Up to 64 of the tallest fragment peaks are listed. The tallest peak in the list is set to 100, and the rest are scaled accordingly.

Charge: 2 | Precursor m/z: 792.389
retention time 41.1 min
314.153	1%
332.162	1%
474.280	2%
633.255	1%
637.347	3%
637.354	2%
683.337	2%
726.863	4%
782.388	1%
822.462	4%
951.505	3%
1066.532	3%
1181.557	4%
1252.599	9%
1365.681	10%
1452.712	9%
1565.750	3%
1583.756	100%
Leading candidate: MSLADDEGKYWLR, 99%
Formula: C70H106N18O22S
Share of listed intensity explained: 96%
Cleavages seen: 9 of 12
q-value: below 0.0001
Taxon: Chryseobacterium nematophagum
Observed mass: 1582.763 Da
Order not fixed by the main ion series: G8-K9, W11-R13
Ions assigned: 1583.756 precursor+; 1365.681 y11+; 1252.599 y10+; 1452.712 y12+; 822.462 y6+; 726.863 y12++; 1181.557 y9+; 637.347 y4+; 1066.532 y8+; 951.505 y7+; 683.337 y11++; 474.280 y3+; 332.162 b3+; 314.153 b3-H2O+; 633.255 b6+

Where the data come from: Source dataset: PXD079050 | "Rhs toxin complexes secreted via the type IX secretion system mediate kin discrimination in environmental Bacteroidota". The specimen is from Chryseobacterium nematophagum. The sample: material: culture supernatant (secreted proteins); genotype: wild type; time: overnight culture; extract: TCA precipitation. The sample was digested using trypsin. The measurements were made on timsTOF HT.